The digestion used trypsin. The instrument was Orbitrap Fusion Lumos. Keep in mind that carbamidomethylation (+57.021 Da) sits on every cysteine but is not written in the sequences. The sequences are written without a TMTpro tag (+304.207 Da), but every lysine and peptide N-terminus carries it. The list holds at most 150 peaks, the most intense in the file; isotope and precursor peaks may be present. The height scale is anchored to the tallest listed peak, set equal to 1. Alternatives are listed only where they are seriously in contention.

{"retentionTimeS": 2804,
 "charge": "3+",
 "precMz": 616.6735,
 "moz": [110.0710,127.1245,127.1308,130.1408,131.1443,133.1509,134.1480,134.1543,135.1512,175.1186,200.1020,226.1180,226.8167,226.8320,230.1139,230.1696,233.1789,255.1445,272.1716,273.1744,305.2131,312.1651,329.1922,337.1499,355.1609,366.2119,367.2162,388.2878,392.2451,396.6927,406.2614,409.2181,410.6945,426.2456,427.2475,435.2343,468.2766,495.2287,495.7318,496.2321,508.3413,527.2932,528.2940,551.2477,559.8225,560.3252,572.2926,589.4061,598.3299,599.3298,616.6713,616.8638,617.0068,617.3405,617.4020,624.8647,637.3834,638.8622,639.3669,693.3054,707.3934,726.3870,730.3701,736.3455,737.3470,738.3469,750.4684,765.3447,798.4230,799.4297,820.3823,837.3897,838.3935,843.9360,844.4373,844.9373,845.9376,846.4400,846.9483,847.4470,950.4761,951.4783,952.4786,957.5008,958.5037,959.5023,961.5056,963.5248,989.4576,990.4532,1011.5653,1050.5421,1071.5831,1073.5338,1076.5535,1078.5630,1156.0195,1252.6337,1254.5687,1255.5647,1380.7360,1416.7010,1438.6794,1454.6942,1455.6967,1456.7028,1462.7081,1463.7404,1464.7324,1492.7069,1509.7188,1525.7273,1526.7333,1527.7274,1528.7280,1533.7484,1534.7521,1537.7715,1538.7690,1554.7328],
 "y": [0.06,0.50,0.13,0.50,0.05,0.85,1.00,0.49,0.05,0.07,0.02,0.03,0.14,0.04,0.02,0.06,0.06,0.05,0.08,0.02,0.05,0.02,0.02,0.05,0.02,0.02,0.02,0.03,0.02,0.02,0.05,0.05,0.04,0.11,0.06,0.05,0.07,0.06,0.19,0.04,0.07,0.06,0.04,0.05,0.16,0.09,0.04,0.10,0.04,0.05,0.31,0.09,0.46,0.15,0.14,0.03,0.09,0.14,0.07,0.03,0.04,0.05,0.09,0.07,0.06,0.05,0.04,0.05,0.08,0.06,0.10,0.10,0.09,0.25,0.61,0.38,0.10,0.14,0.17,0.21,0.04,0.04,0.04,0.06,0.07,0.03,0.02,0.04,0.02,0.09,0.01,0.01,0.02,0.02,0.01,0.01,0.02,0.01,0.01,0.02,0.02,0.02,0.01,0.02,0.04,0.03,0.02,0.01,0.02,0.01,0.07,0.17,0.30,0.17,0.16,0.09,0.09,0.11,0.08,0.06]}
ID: YFDNKHYPR
How sure: high
Mass error: +0.6 ppm
Residues the ladder does not order: F2-D3, N4-K5
Marked peaks: [(110.0710, "imm. H"), (127.1245, "reporter ion"), (127.1308, "reporter ion"), (130.1408, "reporter ion"), (131.1443, "reporter ion"), (133.1509, "reporter ion"), (134.1480, "reporter ion"), (134.1543, "reporter ion"), (135.1512, "reporter ion"), (175.1186, "y1"), (255.1445, "y2-NH3"), (272.1716, "y2"), (273.1744, "y2 isotope"), (305.2131, "whole tag"), (435.2343, "y3"), (468.2766, "b1"), (559.8225, "y6^2+"), (560.3252, "y6^2+ isotope"), (572.2926, "y4"), (616.6713, "parent^3+"), (617.0068, "parent^3+ isotope"), (617.3405, "parent^3+ 2nd isotope"), (638.8622, "b5^2+"), (639.3669, "b5^2+ isotope"), (707.3934, "b6^2+"), (730.3701, "b3"), (1380.7360, "y8")]